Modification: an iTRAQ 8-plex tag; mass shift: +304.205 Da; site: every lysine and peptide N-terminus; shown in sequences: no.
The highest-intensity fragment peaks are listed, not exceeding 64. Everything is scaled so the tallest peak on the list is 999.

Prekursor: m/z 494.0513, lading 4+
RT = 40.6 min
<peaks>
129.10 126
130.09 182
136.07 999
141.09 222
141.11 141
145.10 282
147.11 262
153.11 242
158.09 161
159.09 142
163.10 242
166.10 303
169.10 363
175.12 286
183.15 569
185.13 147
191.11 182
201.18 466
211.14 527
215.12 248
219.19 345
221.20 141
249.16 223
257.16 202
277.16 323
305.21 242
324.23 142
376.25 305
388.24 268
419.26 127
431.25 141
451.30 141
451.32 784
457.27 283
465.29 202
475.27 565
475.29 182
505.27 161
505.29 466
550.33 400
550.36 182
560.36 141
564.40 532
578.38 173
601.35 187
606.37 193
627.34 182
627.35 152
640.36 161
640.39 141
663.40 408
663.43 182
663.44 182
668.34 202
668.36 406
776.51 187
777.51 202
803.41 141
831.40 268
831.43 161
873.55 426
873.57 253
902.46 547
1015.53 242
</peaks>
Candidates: {"AEYYAILPAIIK": "99%"}
Modifications: only the fixed ones | Theoretical neutral mass: 1972.1859 Da | Precursor mass error: -4.9 ppm | Matched intensity: 28% | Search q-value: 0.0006 | Measured neutral mass: 1972.176 Da | Order not shown by the fragments: L7-I10
Matched peaks: immonium Y (136.07), y1 (451.32), b5 (902.46), y2 (564.40), b2 (505.29), b3 (668.36), b1 (376.25), tag ion (305.21), b6 (1015.53), a3 (640.36), b4 (831.43)

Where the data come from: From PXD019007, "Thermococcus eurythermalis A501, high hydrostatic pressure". Sample from Thermococcus eurythermalis. Quantitative proteomics of the hyperthermophilic, piezophilic archaeon Thermococcus eurythermalis A501 under extreme stresses, here high hydrostatic pressure. Cells grown at 40 MPa (at 85°C and 95°C) were compared with the optimal condition (85°C, pH 7, 2.3% NaCl, 10 MPa), using quadruplicate cultures and 8-plex iTRAQ labelling. Experimental condition: strain: A501; material: cells; medium: Thermococcales rich medium; genome: CP008887-CP008888. The digestion used trypsin. Analysis was carried out on TripleTOF 5600.